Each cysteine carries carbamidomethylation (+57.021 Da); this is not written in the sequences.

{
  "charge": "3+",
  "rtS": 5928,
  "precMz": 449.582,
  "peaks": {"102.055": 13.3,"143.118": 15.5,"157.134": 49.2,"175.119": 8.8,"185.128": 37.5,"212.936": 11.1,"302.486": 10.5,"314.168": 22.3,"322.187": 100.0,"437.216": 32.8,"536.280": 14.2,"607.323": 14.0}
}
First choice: ALEIAELAVDFR [confident]
Modifications: none | Matched intensity: 89% | Bonds covered: 7 of 11 | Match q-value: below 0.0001 | Neutral mass: 1345.724 Da
Peak identities: 102.055 [imm. E] | 157.134 [a2] | 175.119 [y1] | 185.128 [b2] | 314.168 [b3] | 322.187 [y2] | 437.216 [y3] | 536.280 [y4] | 607.323 [y5]

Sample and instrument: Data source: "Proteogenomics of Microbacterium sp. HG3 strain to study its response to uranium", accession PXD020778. The sample under study is from Microbacterium sp. Sample details: strain: HG3. The protein sample was treated with trypsin for digestion. Spectra were acquired on Q Exactive HF.